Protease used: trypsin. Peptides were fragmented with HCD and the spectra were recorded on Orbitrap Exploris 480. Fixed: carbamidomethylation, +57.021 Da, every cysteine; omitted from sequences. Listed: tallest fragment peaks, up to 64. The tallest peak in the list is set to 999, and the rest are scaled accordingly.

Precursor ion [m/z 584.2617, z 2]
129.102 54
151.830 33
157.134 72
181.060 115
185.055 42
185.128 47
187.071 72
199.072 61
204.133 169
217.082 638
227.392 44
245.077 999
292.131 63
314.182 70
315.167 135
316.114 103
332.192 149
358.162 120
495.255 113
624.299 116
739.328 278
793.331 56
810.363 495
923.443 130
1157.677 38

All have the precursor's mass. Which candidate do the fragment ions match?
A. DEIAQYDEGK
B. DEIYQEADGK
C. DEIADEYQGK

C, which is DEIADEYQGK. Matches (b and y ions) = 6 for A, 5 for B and 9 for C.

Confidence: confident, 99%
Fragment ions: 245.077: b2, 217.082: a2, 810.363: y7, 739.328: y6, 204.133: y2, 332.192: y3, 315.167: y3-NH3, 923.443: y8, 358.162: b3, 624.299: y5, 495.255: y4, 316.114: int. ADE, 157.134: int. IA-CO, 187.071: int. AD, 314.182: y3-H2O, 292.131: int. YQ, 793.331: y7-NH3, 129.102: y1-H2O, 185.128: int. IA